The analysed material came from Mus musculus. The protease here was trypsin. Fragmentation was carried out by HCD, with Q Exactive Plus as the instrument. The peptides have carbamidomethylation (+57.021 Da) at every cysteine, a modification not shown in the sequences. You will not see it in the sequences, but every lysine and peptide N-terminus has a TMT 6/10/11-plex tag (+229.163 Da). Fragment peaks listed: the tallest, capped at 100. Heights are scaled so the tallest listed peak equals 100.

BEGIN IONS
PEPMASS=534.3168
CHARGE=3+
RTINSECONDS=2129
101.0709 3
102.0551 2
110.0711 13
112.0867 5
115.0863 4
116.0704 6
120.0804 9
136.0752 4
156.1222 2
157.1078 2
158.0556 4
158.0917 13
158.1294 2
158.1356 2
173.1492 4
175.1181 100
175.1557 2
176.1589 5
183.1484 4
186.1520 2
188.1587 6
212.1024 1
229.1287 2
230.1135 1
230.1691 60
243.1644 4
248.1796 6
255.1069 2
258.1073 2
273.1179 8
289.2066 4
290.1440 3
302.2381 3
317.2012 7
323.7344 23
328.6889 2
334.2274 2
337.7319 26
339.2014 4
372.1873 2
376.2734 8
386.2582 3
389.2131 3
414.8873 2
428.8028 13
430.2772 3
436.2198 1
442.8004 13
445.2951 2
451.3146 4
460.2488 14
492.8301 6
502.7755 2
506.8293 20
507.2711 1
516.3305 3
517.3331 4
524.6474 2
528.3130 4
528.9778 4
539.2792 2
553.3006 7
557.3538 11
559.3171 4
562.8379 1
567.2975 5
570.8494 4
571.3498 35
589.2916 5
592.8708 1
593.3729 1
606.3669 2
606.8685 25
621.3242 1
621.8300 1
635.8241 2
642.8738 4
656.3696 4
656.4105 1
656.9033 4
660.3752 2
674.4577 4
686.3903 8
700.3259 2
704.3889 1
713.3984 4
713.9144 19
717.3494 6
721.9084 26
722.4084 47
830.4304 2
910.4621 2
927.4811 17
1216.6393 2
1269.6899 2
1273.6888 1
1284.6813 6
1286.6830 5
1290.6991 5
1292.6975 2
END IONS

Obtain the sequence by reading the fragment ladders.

Charge 3+ and m/z 534.3168 put the neutral mass of the precursor at 1599.929 Da.

y ladder from the C-terminus, baseline water + proton = 19.018:
y1 175.1181: +156.1003 = R
y2 290.1440: +115.0259 = D
y3 389.2131: +99.0691 = V
y4 460.2488: +71.0357 = A
y5 589.2916: +129.0428 = E
y6 717.3494: +128.0578 = Q
y7 830.4304: +113.0810 = L/I
y8 927.4811: +97.0507 = P
What is left from the last y ion to MH+: 673.45 = perhaps K(+229.16) + S, after taking off the terminal +229.16 (order unknown)

The b ladder begins at 1.007 (a proton) and is read from the N-terminus:
b1 317.2012: +316.1939 = S with the terminal +229.16
b2 674.4577: +357.2565 = K(+229.16)

The match is SKPLQEAVDR (calculated mass 1599.935 Da). The mass differences alone cannot distinguish L from I.

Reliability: secure
Labelled peaks: imm. Q = 101.0709, imm. E = 102.0551, imm. R-NH3 = 112.0867, y1-H2O = 157.1078, y1-NH3 = 158.0917, y1 = 175.1181, int. QE-CO = 230.1135, tag ion = 230.1691, int. QE = 258.1073, y2-NH3 = 273.1179, a1 = 289.2066, y2 = 290.1440, b1 = 317.2012, b2++ = 337.7319, int. PLQ = 339.2014, y3-NH3 = 372.1873, b3++ = 386.2582, y3 = 389.2131, b4++ = 442.8004, y4 = 460.2488, b5++ = 506.8293, precursor-H2O+++ = 528.3130, int. PLQEA = 539.2792, b6-NH3++ = 562.8379, b6++ = 571.3498, y5 = 589.2916, b7++ = 606.8685, y9++ = 642.8738, b2 = 674.4577, y6-NH3 = 700.3259, b9++ = 713.9144, y6 = 717.3494, y7 = 830.4304, y8-NH3 = 910.4621, y8 = 927.4811